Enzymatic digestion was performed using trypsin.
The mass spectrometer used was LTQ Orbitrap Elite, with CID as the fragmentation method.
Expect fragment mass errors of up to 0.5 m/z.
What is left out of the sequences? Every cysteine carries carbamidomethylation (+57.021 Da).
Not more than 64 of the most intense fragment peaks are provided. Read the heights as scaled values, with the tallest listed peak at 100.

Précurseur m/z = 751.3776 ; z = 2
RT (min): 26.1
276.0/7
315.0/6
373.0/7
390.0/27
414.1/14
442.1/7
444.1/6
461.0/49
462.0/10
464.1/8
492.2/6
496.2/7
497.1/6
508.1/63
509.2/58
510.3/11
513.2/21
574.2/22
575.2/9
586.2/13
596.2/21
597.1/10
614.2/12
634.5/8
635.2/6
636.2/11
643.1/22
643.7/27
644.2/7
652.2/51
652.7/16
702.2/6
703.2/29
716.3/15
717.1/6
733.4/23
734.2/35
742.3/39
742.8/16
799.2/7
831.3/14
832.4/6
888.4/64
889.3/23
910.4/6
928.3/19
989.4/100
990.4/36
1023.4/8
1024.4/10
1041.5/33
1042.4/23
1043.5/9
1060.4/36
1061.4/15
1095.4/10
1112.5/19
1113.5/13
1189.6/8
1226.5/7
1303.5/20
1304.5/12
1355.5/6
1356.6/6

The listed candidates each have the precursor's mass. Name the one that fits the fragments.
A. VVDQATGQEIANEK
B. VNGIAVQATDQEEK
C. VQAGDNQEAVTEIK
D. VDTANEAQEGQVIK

Answer: A
Number of matched b and y ions: 21 for A, 4 for B, 4 for C and 3 for D.

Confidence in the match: almost certain
Peaks accounted for: 276.0 y2; 390.0 y3; 461.0 y4; 574.2 y5; 703.2 y6; 831.3 y7; 888.4 y8; 989.4 y9; 1060.4 y10; 1303.5 y12; 652.2 y12++; 702.2 y13++; 442.1 b4; 513.2 b5; 614.2 b6; 799.2 b8; 928.3 b9; 1041.5 b10; 1112.5 b11; 1226.5 b12; 1355.5 b13; 373.0 y3-NH3; 444.1 y4-NH3; 496.2 b5-NH3; 596.2 b6-H2O; 910.4 b9-H2O; 1023.4 b10-H2O; 1024.4 b10-NH3; 1095.4 b11-NH3; 414.1 a4; 586.2 a6; 742.3 precursor-H2O++; 462.0 y4 M+1; 575.2 y5 M+1; 832.4 y7 M+1; 889.3 y8 M+1; 990.4 y9 M+1; 1061.4 y10 M+1; 1113.5 b11 M+1; 1304.5 y12 M+1; 1356.6 b13 M+1